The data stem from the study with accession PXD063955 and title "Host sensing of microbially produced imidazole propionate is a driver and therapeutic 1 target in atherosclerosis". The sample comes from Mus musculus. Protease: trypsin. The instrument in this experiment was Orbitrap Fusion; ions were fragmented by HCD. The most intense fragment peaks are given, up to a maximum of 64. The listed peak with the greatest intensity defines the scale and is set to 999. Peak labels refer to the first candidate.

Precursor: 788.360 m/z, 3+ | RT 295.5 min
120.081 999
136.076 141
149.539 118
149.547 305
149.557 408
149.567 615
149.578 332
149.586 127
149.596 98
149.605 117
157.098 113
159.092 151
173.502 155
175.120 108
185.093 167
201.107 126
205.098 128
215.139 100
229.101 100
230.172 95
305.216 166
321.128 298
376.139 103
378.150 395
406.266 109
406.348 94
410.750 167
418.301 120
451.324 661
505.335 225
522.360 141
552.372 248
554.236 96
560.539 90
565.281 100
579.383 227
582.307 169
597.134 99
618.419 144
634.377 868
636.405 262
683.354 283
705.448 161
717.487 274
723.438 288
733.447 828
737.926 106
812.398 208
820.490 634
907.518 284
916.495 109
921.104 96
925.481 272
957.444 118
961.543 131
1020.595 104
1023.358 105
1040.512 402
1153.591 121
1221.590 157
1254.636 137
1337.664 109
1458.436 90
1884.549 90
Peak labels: 451.324: y1 +K[TMTpro], 522.360: y2 +A, 579.383: y3 +G, 636.405: y4 +G, 723.438: y5 +S, 820.490: y6 +P, 410.750: y6²⁺, 907.518: y7 +S, 321.128: b2 +[Acetyl]-MF, 378.150: b3 +G, 505.335: y2-NH3, 120.081: imm F, 305.216: whole tag
ID: [Acetyl]-MFGAGDEDDTDFLSPSGGAK[TMTpro] 99%
Chemical formula: C95[13C]7H152N22[15N]2O38S; Bond coverage: 9 of 19; From protein: FK506-binding protein 15 (Fkbp15, Q6P9Q6); Location: 1-20; Stretches of unproven order: M1-F2, A4-L13